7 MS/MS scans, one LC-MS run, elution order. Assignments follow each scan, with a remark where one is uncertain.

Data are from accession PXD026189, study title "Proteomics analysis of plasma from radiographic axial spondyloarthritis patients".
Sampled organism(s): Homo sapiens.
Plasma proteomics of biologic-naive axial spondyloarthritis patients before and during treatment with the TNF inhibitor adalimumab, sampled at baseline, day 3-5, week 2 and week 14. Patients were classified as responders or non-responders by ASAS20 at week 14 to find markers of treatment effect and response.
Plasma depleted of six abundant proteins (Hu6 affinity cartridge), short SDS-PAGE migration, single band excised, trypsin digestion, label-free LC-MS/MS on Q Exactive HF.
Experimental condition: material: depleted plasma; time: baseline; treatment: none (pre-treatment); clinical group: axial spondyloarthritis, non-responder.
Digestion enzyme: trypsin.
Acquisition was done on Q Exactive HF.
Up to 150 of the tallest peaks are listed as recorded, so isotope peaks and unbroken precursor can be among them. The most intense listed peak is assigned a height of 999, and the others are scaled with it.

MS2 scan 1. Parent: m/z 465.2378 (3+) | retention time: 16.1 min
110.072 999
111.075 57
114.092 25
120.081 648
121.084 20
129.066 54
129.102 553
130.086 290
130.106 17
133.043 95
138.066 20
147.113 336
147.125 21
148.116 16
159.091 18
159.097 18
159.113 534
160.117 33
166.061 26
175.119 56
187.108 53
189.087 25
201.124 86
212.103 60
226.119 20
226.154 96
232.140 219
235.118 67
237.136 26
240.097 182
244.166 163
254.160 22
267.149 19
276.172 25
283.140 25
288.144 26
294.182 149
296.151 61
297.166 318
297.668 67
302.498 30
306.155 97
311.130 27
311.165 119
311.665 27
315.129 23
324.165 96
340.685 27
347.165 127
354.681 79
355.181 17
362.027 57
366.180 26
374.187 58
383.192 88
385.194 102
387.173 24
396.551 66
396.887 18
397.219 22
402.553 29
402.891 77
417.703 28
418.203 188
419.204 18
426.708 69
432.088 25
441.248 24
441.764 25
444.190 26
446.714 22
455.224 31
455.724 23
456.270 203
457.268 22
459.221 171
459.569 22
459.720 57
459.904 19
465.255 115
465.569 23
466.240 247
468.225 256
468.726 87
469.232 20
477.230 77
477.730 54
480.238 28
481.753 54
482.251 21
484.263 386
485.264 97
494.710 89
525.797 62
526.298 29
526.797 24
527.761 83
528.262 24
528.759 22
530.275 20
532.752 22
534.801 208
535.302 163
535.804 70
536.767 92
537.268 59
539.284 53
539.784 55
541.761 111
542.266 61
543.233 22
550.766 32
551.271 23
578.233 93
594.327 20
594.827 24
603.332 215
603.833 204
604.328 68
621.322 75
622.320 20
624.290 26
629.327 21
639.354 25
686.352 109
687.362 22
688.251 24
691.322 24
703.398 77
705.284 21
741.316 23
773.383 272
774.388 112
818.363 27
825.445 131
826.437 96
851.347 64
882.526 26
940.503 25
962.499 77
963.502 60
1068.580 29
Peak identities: y1 = 147.113 | y2 = 294.182 | y3 = 441.248 | y5 = 629.327 | y6 = 686.352 | y7 = 773.383 | b3 = 385.194 | b4 = 484.263 | b5 = 621.322 | b5++ = 311.165 | b6++ = 354.681 | b7++ = 383.192 | b8++ = 426.708 | b9++ = 477.230 | b10++ = 550.766 | y1-H2O = 129.102 | y1-NH3 = 130.086 | y2-H2O = 276.172 | b6-NH3 = 691.322 | b7-H2O++ = 374.187 | b8-H2O++ = 417.703 | b9-H2O++ = 468.225 | b10-H2O++ = 541.761 | a4 = 456.270 | int. ST = 189.087 | int. VH = 237.136 | int. VHS-H2O = 306.155 | int. VHS = 324.165 | immonium H = 110.072 | immonium F = 120.081 | immonium H isotope = 111.075 | immonium F isotope = 121.084 | y1-H2O isotope = 130.106 | y1 isotope = 148.116 | b5++ isotope = 311.665 | b6++ isotope = 355.181 | b9-H2O++ isotope = 468.726 | b9-H2O++ 2nd isotope = 469.232 | b9++ isotope = 477.730 | b4 isotope = 485.264 | b10-H2O++ isotope = 542.266 | b10++ isotope = 551.271 | b5 isotope = 622.320 | y7 isotope = 774.388
Best candidate: NRNVHSGSTFFK
Confidence: high, 99%
Close rivals: n/a
Calculated monoisotopic mass: 1392.6898 Da
Measured neutral mass: 1392.692 Da

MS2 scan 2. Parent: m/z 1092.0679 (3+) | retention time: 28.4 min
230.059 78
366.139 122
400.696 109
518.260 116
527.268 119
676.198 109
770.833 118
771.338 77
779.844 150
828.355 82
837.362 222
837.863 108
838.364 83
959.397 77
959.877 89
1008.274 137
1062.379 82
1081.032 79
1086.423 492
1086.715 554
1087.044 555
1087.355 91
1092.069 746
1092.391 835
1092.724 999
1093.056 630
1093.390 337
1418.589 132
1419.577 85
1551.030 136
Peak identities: y6++ = 400.696 | y8++ = 527.268 | y12++ = 779.844 | y13++ = 837.362 | y15++ = 959.397 | b6 = 676.198 | b9 = 1008.274 | y8-H2O++ = 518.260 | y12-H2O++ = 770.833 | y13-H2O++ = 828.355 | precursor+++ = 1092.069 | y12-H2O++ isotope = 771.338 | y13++ isotope = 837.863 | y13++ 2nd isotope = 838.364
Best candidate: C(cam)NGDNDC(cam)GDFSDEDDC(cam)ESEPRPPC(cam)RDR
Confidence: fairly high, 90%
Close rivals: n/a
Calculated monoisotopic mass: 3273.1724 Da
Measured neutral mass: 3273.182 Da

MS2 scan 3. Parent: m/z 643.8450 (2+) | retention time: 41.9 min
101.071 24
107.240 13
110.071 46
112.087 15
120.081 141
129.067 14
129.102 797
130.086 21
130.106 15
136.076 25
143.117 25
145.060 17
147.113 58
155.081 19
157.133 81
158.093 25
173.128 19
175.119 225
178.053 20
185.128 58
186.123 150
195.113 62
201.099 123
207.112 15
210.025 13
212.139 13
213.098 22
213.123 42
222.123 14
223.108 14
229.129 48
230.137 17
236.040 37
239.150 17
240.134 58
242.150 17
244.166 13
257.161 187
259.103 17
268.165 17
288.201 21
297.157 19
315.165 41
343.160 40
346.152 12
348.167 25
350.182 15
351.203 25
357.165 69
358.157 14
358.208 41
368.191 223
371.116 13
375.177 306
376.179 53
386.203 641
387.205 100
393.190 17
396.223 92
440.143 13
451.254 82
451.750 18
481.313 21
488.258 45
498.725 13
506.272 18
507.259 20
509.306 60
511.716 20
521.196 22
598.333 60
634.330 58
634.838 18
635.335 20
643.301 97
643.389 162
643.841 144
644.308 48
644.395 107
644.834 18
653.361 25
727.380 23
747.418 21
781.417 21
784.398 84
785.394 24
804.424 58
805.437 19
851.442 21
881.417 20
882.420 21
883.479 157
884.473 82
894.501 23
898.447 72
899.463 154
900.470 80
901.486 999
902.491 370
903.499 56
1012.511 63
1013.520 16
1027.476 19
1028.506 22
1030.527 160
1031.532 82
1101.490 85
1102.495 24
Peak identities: y1 = 147.113 | y6 = 804.424 | y7 = 901.486 | y7++ = 451.254 | y8 = 1030.527 | b2 = 257.161 | b3 = 386.203 | y1-H2O = 129.102 | y1-NH3 = 130.086 | y8-H2O = 1012.511 | y8-NH3++ = 507.259 | b2-H2O = 239.150 | b2-NH3 = 240.134 | b3-H2O = 368.191 | b5-H2O++ = 297.157 | a1 = 101.071 | a3 = 358.208 | y1-H2O isotope = 130.106 | b3 isotope = 387.205 | y7 isotope = 902.491 | y7 2nd isotope = 903.499 | y8-H2O isotope = 1013.520 | y8 isotope = 1031.532
Best candidate: QKEPQQKIC(cam)K
Confidence: medium, 80%
Close rivals: n/a
Measured neutral mass: 1285.675 Da
Looks chimeric with: SGNENGEFYLR, charge 2, m/z 643.29; its peaks: b2 = 145.060 | y1 = 175.119 | b3 = 259.103 | y2 = 288.201 | y4 = 598.333 | y5 = 727.380 | y6 = 784.398 | y7 = 898.447 | y8 = 1027.476

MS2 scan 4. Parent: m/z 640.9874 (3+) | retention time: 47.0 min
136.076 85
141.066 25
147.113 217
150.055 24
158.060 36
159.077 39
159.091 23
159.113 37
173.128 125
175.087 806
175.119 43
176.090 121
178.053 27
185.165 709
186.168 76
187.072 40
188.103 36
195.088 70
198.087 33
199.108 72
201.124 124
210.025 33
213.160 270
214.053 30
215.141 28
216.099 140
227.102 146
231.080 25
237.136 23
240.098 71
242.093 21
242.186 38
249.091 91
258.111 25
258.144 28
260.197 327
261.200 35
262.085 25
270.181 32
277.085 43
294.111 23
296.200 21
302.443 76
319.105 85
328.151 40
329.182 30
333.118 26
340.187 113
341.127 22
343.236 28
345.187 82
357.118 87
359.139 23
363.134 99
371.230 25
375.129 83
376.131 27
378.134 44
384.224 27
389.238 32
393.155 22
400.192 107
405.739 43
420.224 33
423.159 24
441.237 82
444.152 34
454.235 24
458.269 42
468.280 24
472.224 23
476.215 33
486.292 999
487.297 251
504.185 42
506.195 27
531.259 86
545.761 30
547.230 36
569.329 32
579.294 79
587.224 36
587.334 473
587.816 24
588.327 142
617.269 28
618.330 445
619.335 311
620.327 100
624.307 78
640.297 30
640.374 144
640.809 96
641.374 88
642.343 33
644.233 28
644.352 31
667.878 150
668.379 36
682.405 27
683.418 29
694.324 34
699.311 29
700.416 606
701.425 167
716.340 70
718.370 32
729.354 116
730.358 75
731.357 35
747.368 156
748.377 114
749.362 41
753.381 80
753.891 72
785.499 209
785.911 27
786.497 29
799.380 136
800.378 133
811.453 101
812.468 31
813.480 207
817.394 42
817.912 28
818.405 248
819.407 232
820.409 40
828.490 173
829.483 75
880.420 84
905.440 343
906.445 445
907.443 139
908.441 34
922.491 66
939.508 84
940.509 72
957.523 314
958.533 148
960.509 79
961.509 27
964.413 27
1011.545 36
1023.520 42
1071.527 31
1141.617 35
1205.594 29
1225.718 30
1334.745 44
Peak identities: y1 = 147.113 | y2 = 260.197 | y3 = 389.238 | y4 = 486.292 | y5 = 587.334 | y6 = 700.416 | y7 = 828.490 | y8 = 957.523 | y10 = 1205.594 | b2 = 213.160 | b3 = 270.181 | b4 = 384.224 | b5 = 531.259 | b7 = 716.340 | b8 = 817.394 | b9 = 964.413 | y3-H2O = 371.230 | y4-H2O = 468.280 | y5-H2O = 569.329 | y6-H2O = 682.405 | y7-NH3 = 811.453 | y7-H2O++ = 405.739 | y8-H2O = 939.508 | b7-NH3 = 699.311 | b8-H2O = 799.380 | a2 = 185.165 | a3 = 242.186 | int. TP = 199.108 | int. LT = 215.141 | int. PE = 227.102 | int. TM(ox)-H2O = 231.080 | int. TM(ox) = 249.091 | int. NM(ox) = 262.085 | int. M(ox)E = 277.085 | int. GNM(ox) = 319.105 | int. TPE = 328.151 | int. PEL = 340.187 | int. GNM(ox)G = 376.131 | int. TM(ox)E = 378.134 | int. LTPE = 441.237 | int. QTM(ox)E = 506.195 | a2 isotope = 186.168 | y2 isotope = 261.200 | y4 isotope = 487.297 | y6 isotope = 701.425 | b8-H2O isotope = 800.378 | y8-H2O isotope = 940.509 | y8 isotope = 958.533
Best candidate: VIGNM(ox)GQTM(ox)EQLTPELK
Confidence: high, 99%
Close rivals: n/a
Calculated monoisotopic mass: 1919.9333 Da
Measured neutral mass: 1919.940 Da

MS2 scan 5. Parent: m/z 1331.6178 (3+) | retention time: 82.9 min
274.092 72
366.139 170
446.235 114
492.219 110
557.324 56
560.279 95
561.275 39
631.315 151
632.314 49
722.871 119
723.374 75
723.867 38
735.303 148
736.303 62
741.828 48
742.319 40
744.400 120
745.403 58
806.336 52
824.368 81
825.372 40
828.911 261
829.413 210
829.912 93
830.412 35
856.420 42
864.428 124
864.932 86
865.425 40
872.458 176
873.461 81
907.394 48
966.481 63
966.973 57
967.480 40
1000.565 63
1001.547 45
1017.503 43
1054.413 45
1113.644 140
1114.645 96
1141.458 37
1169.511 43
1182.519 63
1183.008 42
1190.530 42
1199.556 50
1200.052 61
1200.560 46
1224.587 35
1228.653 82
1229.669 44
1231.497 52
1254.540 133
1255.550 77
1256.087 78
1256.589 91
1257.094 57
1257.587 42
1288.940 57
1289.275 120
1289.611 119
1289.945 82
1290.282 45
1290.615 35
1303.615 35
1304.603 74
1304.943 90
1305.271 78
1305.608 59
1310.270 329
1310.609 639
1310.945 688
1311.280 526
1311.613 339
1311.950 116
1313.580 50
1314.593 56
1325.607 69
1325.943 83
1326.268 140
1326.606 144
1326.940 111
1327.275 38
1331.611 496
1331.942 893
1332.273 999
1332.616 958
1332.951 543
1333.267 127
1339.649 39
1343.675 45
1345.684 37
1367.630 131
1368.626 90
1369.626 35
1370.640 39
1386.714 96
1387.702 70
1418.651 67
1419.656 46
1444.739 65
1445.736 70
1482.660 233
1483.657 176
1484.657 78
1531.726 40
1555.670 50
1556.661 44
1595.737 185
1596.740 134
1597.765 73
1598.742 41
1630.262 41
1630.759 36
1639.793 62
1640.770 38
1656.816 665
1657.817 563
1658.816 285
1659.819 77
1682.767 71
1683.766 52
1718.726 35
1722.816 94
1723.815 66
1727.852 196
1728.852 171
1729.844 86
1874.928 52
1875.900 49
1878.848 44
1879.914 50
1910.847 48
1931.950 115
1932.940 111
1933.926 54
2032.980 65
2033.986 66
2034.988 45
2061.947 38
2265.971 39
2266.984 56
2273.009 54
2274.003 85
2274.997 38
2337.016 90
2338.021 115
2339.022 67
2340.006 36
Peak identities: y4 = 446.235 | y5 = 560.279 | y6 = 631.315 | y7 = 744.400 | y8 = 872.458 | y9 = 1000.565 | y10 = 1113.644 | y10++ = 557.324 | y11 = 1228.653 | y12 = 1343.675 | y13 = 1444.739 | y13++ = 722.871 | y15 = 1656.816 | y15++ = 828.911 | y16 = 1727.852 | y16++ = 864.428 | y17 = 1874.928 | y18 = 1931.950 | y18++ = 966.481 | y19 = 2032.980 | y22++ = 1199.556 | y23++ = 1256.087 | b4 = 492.219 | b6 = 735.303 | b7 = 806.336 | b8 = 907.394 | b9 = 1054.413 | b10 = 1141.458 | b11 = 1254.540 | b12 = 1367.630 | b13 = 1482.660 | b13++ = 741.828 | b14 = 1595.737 | b15 = 1682.767 | b20 = 2265.971 | b21 = 2337.016 | y15-NH3 = 1639.793 | y22-H2O++ = 1190.530 | y24-H2O++ = 1304.603 | b13-CH4SO = 1418.651 | b21-CH4SO = 2273.009 | precursor-H2O+++ = 1325.607 | precursor+++ = 1331.611 | y6 isotope = 632.314 | y13++ isotope = 723.374 | b6 isotope = 736.303 | y7 isotope = 745.403 | y15++ isotope = 829.413 | y15++ 2nd isotope = 829.912 | y15++ 3rd isotope = 830.412 | y16++ isotope = 864.932 | y8 isotope = 873.461 | y10 isotope = 1114.645 | y22++ isotope = 1200.052 | y22++ 2nd isotope = 1200.560 | b11 isotope = 1255.550 | y23++ isotope = 1256.589 | y23++ 2nd isotope = 1257.094 | y23++ 3rd isotope = 1257.587 | precursor-H2O+++ isotope = 1325.943 | precursor-H2O+++ 2nd isotope = 1326.268 | precursor-H2O+++ 3rd isotope = 1326.606 | precursor+++ isotope = 1331.942 | precursor+++ 2nd isotope = 1332.273 | precursor+++ 3rd isotope = 1332.616 | b12 isotope = 1368.626 | b12 2nd isotope = 1369.626 | b12 3rd isotope = 1370.640 | b13-CH4SO isotope = 1419.656 | y13 isotope = 1445.736 | b13 isotope = 1483.657 | b13 2nd isotope = 1484.657 | b14 isotope = 1596.740 | y15 isotope = 1657.817 | y15 2nd isotope = 1658.816 | y15 3rd isotope = 1659.819 | b15 isotope = 1683.766 | y16 isotope = 1728.852 | y16 2nd isotope = 1729.844 | y18 isotope = 1932.940 | y19 isotope = 2033.986 | y19 2nd isotope = 2034.988 | b20 isotope = 2266.984 | b21-CH4SO isotope = 2274.003 | b21-CH4SO 2nd isotope = 2274.997 | b21 isotope = 2338.021 | b21 2nd isotope = 2339.022 | b21 3rd isotope = 2340.006
Best candidate: YRGDQDATM(ox)SILDISM(ox)MTGFAPDTDDLKQLANGVDR
Confidence: fairly high, 85%
Close rivals: YRGDQDATM(ox)SILDISMM(ox)TGFAPDTDDLKQLANGVDR - very low, 10%
Calculated monoisotopic mass: 3991.8238 Da
Measured neutral mass: 3991.832 Da

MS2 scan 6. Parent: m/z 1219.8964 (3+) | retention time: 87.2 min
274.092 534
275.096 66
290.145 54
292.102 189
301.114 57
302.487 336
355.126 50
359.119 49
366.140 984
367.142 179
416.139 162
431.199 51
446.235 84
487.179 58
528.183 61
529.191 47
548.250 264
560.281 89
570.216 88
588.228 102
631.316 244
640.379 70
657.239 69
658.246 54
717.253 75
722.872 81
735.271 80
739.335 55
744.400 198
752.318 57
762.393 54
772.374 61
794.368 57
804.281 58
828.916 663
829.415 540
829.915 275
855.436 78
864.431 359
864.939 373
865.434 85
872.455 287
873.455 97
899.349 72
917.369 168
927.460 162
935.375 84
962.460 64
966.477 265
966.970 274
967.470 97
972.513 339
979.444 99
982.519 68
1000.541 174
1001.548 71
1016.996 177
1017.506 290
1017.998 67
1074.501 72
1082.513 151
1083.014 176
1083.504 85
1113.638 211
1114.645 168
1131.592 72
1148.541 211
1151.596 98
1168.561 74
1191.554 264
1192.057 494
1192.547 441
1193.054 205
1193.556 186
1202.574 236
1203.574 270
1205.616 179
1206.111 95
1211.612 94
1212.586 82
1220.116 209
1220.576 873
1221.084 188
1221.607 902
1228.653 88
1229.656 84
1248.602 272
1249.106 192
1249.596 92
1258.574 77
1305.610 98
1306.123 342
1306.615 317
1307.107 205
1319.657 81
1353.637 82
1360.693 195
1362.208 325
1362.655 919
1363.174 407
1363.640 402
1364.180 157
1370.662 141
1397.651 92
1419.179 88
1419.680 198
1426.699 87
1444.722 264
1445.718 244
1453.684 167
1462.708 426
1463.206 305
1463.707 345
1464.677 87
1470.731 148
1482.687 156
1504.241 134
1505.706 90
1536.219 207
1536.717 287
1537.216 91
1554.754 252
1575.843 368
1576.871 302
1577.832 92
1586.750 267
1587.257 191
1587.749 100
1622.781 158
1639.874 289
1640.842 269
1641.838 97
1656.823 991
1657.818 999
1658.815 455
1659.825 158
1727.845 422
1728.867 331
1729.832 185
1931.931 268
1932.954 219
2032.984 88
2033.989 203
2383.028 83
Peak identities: y2 = 290.145 | y4 = 446.235 | y5 = 560.281 | y6 = 631.316 | y7 = 744.400 | y8 = 872.455 | y9 = 1000.541 | y10 = 1113.638 | y11 = 1228.653 | y13 = 1444.722 | y13++ = 722.872 | y15 = 1656.823 | y15++ = 828.916 | y16 = 1727.845 | y16++ = 864.431 | y18 = 1931.931 | y18++ = 966.477 | y19 = 2032.984 | y19++ = 1016.996 | y20++ = 1082.513 | y22++ = 1191.554 | y24++ = 1305.610 | b3 = 301.114 | b4 = 416.139 | b5 = 487.179 | b6 = 588.228 | b7 = 735.271 | b9 = 935.375 | y8-NH3 = 855.436 | y25-NH3++ = 1353.637 | y27-NH3++ = 1453.684 | b6-H2O = 570.216 | b7-H2O = 717.253 | b8-H2O = 804.281 | b9-H2O = 917.369 | b12-H2O = 1258.574 | int. DQD = 359.119 | y15++ isotope = 829.415 | y15++ 2nd isotope = 829.915 | y16++ isotope = 864.939 | y16++ 2nd isotope = 865.434 | y8 isotope = 873.455 | y18++ isotope = 966.970 | y18++ 2nd isotope = 967.470 | y9 isotope = 1001.548 | y19++ isotope = 1017.506 | y20++ isotope = 1083.014 | y10 isotope = 1114.645 | y22++ isotope = 1192.057 | y11 isotope = 1229.656 | y13 isotope = 1445.718 | y15 isotope = 1657.818 | y15 2nd isotope = 1658.815 | y15 3rd isotope = 1659.825 | y19 isotope = 2033.989
Best candidate: GDQDATM(ox)SILDISMMTGFAPDTDDLKQLANGVDR
Confidence: high, 99%
Close rivals: n/a
Calculated monoisotopic mass: 3656.6644 Da
Measured neutral mass: 3656.667 Da

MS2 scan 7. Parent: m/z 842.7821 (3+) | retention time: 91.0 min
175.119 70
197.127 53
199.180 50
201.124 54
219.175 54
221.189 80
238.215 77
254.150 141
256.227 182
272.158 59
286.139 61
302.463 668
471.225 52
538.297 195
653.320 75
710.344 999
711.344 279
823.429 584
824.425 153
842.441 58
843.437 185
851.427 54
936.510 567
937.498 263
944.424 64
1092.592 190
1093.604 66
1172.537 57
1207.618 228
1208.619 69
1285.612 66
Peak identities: y1 = 175.119 | y4 = 538.297 | y5 = 653.320 | y6 = 710.344 | y7 = 823.429 | y8 = 936.510 | y10 = 1092.592 | y11 = 1207.618 | b3 = 272.158 | b8 = 851.427 | b3-H2O = 254.150 | int. SL = 201.124 | int. LDG = 286.139 | y6 isotope = 711.344 | y7 isotope = 824.425 | y10 isotope = 1093.604 | y11 isotope = 1208.619
Best candidate: ASLLTM(ox)AFLNGALDGVILGDYLSR
Confidence: fairly high, 90%
Close rivals: n/a
Calculated monoisotopic mass: 2525.3200 Da
Measured neutral mass: 2525.324 Da